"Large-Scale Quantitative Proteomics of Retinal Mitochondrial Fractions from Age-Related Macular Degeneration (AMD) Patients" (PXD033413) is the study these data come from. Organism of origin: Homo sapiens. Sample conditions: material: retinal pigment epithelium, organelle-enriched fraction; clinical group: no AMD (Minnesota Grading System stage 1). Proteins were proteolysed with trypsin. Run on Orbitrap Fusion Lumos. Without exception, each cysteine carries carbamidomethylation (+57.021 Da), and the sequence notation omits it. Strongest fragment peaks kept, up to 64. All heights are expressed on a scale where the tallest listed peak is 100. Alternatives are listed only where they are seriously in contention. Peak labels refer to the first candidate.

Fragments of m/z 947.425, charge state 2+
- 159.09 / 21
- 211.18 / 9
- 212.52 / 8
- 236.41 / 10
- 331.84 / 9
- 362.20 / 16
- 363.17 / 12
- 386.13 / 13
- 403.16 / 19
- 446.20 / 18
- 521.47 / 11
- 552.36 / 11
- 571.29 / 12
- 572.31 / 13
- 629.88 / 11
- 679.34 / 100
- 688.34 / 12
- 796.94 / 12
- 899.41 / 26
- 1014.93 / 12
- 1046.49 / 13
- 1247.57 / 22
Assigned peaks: y(6) (679.34), y(11) (1247.57), immonium W (159.09), b(3) (403.16), int PGYQ (446.20), y(3) (362.20), y(9) (1046.49)
Sequence: WTDMLSNFGYPGYQSK
Probability correct: 0.90
Next best: none
PTMs: none
Monoisotopic mass: 1892.8403 Da
Matched intensity: 54%
Bond coverage: 5 of 15
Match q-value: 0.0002
From protein: Metalloproteinase inhibitor 3 (TIMP3, P35625)
Position in protein: 165-180
Measured neutral mass: 1892.835 Da
Specificity: one end was not made by the enzyme